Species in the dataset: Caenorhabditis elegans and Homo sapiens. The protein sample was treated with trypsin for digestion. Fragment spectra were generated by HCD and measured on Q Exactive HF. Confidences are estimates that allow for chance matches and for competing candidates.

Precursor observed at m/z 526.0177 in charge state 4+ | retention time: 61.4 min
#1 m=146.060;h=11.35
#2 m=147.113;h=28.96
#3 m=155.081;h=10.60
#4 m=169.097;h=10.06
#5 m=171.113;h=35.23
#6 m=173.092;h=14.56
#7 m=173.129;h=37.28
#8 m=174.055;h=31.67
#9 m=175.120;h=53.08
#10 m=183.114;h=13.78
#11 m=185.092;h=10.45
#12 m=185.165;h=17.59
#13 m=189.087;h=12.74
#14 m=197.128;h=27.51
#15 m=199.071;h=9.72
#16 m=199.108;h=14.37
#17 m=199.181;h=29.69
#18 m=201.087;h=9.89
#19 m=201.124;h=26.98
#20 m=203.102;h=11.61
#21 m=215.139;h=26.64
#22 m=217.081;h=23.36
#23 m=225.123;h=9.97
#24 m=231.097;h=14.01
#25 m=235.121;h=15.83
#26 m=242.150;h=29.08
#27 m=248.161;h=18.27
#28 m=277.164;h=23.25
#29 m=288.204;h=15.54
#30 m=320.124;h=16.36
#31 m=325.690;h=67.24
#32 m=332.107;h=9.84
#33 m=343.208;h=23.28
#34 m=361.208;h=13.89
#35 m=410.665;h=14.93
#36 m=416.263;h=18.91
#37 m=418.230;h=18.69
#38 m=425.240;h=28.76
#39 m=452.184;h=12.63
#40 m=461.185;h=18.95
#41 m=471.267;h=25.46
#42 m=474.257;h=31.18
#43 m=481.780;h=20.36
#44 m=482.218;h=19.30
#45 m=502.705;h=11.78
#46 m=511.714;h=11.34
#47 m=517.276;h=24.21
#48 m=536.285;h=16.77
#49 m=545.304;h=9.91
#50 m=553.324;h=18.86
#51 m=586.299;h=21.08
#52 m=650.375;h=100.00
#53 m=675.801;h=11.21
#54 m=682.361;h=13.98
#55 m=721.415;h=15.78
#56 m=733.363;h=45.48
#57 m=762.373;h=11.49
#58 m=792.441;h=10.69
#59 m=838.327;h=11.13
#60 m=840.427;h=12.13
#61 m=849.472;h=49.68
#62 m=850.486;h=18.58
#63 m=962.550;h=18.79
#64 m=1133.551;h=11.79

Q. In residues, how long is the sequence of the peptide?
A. It has 20 residues.

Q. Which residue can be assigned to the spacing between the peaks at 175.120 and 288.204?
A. Subtraction gives 113.084, which matches the residue mass of leucine or isoleucine (L/I) (113.084).

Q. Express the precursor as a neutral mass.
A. The value is 2100.042 Da, the product of (m/z − 1.00728) and 4.

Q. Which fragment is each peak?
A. {"y(1) +R": 175.12, "y(2) +I": 288.20, "y(3) +Q": 416.26, "y(4) +H": 553.32, "y(4)++": 277.16, "y(5) +P": 650.38, "y(5)++": 325.69, "y(6) +A": 721.42, "y(6)++": 361.21, "y(7) +A": 792.44, "y(8) +G": 849.47, "y(8)++": 425.24, "y(9) +L": 962.55, "y(9)++": 481.78, "b(2) +TP": 199.11, "b(8)": 838.33, "b(8)-H2O++": 410.67, "b(9)-H2O++": 461.19, "b(10)-H2O++": 511.71, "a(2)": 171.11, "a(3)": 242.15, "int PA": 169.10, "int TV-CO": 173.13, "int TV-H2O": 183.11, "int TT-H2O": 185.09, "int TV": 201.12, "int TT": 203.10, "int PH": 235.12}

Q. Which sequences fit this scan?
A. {"TPASHDDNTTVLGAAPHQIR": "confident, 99%"}

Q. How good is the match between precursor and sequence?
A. With a calculated m/z of 526.0160, the error comes to +3.3 ppm.

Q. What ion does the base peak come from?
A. m/z 650.375 is identified as y(5), representing the last 5 residues (PHQIR), charge 1+.

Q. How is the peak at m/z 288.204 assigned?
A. It is y(2) at m/z 288.204: the last 2 residues (IR), charge 1+.